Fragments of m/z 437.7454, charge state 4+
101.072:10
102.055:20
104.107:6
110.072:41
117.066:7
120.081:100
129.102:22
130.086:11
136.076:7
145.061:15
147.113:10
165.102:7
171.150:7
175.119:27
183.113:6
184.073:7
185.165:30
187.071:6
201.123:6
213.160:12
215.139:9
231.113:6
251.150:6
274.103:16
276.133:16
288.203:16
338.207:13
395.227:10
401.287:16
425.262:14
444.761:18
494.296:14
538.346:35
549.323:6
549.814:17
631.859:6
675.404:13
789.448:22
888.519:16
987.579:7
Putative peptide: VLSGEFQVVNHHLLR (99%)
Molecular formula: C79H126N24O21
Calculated monoisotopic mass: 1746.9529 Da
Matched intensity: 82%
From protein: Ribonucleoside-diphosphate reductase large subunit (RnrL, P48591)
Order taken from the database: V1-L2, S3-E5, F6-Q7
Annotation:
175.119: y1 +R
288.203: y2 +L
401.287: y3 +L
538.346: y4 +H
675.404: y5 +H
338.207: y5^2
789.448: y6 +N
395.227: y6^2
888.519: y7 +V
444.761: y7^2
987.579: y8 +V
494.296: y8^2
631.859: y10^2 +FQ
213.160: b2 +VL
549.814: y9-NH3^2
185.165: a2
117.066: internal SG-CO
145.061: internal SG
183.113: internal LS-H2O
187.071: internal GE
201.123: internal LS
251.150: internal HL
274.103: internal SGE
276.133: internal FQ
101.072: imm(Q)
102.055: imm(E)
110.072: imm(H)
120.081: imm(F)

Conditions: The sample derives from Drosophila melanogaster. The peptides result from digestion with trypsin. The instrument in this experiment was Q Exactive; ions were fragmented by HCD.